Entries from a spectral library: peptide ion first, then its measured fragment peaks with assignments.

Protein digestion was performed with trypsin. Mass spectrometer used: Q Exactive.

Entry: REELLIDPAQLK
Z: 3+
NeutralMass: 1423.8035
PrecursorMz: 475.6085
mz: [869.468,784.452,739.466,706.384,671.369,641.359,613.363,556.343,528.276,473.281,459.290,444.279,415.191,410.238,370.237,297.154,278.675,229.117,223.107,201.122,199.180,197.127,185.164,175.118,169.133,147.112]
intensity: [5,3,17,7,22,100,28,78,66,2,10,10,22,3,42,24,27,9,2,3,6,5,15,6,9,3]
assignment: ["b7+","y7+",null,null,"y6+","b5+","a5+","y5+","b4+",null,"y4+",null,"b3+","int(PAQL)",null,"int(PAQ)","y5++","int(ID)",null,"int(ID-CO)",null,null,null,null,null,"y1+"]
Confidence in the match: 99%